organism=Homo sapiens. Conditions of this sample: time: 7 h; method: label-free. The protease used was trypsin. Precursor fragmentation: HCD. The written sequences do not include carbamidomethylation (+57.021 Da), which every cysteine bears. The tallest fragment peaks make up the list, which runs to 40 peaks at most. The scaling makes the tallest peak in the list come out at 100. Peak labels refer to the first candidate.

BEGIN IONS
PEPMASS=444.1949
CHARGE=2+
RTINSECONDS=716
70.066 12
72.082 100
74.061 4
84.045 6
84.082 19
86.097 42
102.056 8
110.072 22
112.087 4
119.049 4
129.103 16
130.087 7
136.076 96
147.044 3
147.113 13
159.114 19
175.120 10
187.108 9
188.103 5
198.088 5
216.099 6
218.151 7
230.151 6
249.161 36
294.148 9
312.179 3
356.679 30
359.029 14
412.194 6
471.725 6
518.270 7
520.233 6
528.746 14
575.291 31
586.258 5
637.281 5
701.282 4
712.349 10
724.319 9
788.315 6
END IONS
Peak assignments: 72.08 [imm V] | 84.05 [imm E-H2O] | 84.08 [imm K-NH3] | 102.06 [imm E] | 129.10 [y1-H2O+] | 130.09 [y1-NH3+] | 136.08 [imm Y] | 147.11 [y1+] | 159.11 [a2+] | 187.11 [b2+] | 230.15 [y2-CH4SO+] | 294.15 [y2+] | 412.19 [precursor-CH4SO++] | 586.26 [y4+] | 637.28 [y5-CH4SO+] | 701.28 [y5+] | 724.32 [y6-CH4SO+] | 788.32 [y6+]
Possible identities:
1) VSDYEM[Oxidation]K | near certain, 99%
Formula: C37H58N8O15S; Theoretical neutral mass: 886.3742 Da; Precursor mass error: +1.1 ppm; Measured neutral mass: 886.375 Da; Stretches of unproven order: Y4-E5